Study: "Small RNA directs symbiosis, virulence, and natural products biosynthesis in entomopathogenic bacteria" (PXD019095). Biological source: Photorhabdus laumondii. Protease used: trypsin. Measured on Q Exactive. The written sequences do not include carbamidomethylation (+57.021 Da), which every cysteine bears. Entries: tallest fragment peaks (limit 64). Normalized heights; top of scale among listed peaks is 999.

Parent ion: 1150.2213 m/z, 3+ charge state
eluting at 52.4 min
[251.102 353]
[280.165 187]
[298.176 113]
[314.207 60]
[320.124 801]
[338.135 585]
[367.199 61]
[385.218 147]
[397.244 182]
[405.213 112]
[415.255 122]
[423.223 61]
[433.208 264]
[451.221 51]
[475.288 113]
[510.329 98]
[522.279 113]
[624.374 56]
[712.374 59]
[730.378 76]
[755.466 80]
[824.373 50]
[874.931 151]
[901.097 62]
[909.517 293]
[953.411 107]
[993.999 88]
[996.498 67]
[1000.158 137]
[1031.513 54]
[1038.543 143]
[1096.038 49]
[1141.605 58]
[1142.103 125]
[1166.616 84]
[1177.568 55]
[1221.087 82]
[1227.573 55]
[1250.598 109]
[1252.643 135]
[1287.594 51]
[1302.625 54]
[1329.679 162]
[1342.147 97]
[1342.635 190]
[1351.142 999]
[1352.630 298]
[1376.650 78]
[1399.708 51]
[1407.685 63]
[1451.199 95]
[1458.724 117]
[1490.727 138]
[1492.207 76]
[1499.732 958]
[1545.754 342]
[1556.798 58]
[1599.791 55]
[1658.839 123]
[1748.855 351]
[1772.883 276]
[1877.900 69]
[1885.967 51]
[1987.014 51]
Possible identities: {"SYSLPSLPYSYEALEPHFDKQTMEIHHTK": "99%"}
Formula: C157H230N38O48S
Theoretical neutral mass: 3447.6445 Da
Share of listed intensity explained: 61%
Backbone bonds with an ion: 16 of 28
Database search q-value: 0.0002
Protein: Superoxide dismutase (sodA, A0A6L9JLF5)
Protein's organism: Photorhabdus laumondii
Precursor neutral mass: 3447.642 Da
Residues whose order the peaks leave open: S1-Y2, S6-L7, A13-L14, P16-D19, K20-Q21, T22-I25, H27-K29
Peak identities: 251.102 (b2); 280.165 (SLP-18 internal); 298.176 (SLP internal); 320.124 (b3-18); 338.135 (b3); 385.218 (y3); 423.223 (a4); 433.208 (b4-18); 451.221 (b4); 522.279 (y4); 730.378 (b7-18); 874.931 (y14(2+)); 996.498 (y8); 1031.513 (y17(2+)); 1096.038 (y18(2+)); 1177.568 (y19(2+)); 1221.087 (y20(2+)); 1252.643 (y10); 1302.625 (y21(2+)); 1342.147 (y22-18(2+)); 1342.635 (y22-17(2+)); 1351.142 (y22(2+)); 1451.199 (y24(2+)); 1490.727 (y25-18(2+)); 1499.732 (y25(2+)); 1599.791 (y27(2+)); 1748.855 (y14); 1877.900 (y15)
Likely interfering peptide: SLITINLSEYQEPHTVSQLK [z=2] - 314.207 (b3); 415.255 (b4); 475.288 (y4); 755.466 (b7); 909.517 (y8); 1166.616 (y10); 1329.679 (y11); 1458.724 (y12); 1545.754 (y13); 1658.839 (y14); 1772.883 (y15); 1885.967 (y16); 1987.014 (y17)